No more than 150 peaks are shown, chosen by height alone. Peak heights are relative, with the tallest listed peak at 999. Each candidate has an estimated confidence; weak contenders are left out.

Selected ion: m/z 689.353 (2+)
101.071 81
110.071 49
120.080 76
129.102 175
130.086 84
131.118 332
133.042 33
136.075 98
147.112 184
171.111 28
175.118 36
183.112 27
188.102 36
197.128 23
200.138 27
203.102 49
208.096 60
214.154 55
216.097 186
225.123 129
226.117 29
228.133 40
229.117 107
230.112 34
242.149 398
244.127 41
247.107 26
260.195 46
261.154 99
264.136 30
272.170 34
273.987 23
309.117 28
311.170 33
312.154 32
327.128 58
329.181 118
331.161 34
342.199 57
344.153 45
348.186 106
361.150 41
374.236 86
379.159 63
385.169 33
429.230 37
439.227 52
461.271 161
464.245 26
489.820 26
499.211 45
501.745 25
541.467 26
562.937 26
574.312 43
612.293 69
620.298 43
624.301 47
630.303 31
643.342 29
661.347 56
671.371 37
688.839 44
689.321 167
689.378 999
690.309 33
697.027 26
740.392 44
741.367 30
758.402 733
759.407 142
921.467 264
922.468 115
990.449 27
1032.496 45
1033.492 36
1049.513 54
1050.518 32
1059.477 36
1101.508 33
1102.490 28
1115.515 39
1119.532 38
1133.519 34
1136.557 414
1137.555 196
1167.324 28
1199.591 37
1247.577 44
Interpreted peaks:
147.112  y1 +K
260.195  y2 +L
374.236  y3 +N
574.312  y5 +AE
661.347  y6 +S
758.402  y7 +P
921.467  y8 +Y
1049.513  y9 +Q
1136.557  y10 +S
242.149  b2 +LQ
329.181  b3 +S
620.298  b5 +QY
129.102  y1-H2O
130.086  y1-NH3
643.342  y6-H2O
740.392  y7-H2O
741.367  y7-NH3
1032.496  y9-NH3
1119.532  y10-NH3
1247.577  y11-NH3
624.301  y11-NH3²⁺
225.123  b2-NH3
311.170  b3-H2O
312.154  b3-NH3
439.227  b4-H2O
214.154  a2
188.102  QS-CO internal
200.138  NL-CO internal
216.097  QS internal
228.133  NL internal
344.153  QSQ internal
361.150  SQY-H2O internal
379.159  SQY internal
385.169  PSAE internal
499.211  PSAEN internal
612.293  PSAENL internal
101.071  imm Q
136.075  imm Y
759.407  y7 13C
922.468  y8 13C
1033.492  y9-NH3 13C
1050.518  y9 13C
1137.555  y10 13C
ID: LQSQYPSAENLK
Confidence: near certain, 99%
Explained intensity: 58%
Bonds covered: 9 of 11
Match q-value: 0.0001
Protein match: Dedicator of cytokinesis protein 1-like (LOC116287091, A0A6P8H1P1)
Protein positions: 1358-1369

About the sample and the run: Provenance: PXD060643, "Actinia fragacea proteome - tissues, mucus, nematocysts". The sample derives from Actinia fragacea. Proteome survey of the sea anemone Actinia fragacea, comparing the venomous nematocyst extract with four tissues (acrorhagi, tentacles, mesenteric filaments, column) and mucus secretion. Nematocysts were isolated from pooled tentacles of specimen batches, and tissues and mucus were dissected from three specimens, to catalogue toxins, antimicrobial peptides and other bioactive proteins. Experimental condition: material: nematocysts; extract: SDT buffer protein extract, trypsin digest. Proteins were proteolysed with trypsin. Instrument: Q Exactive HF.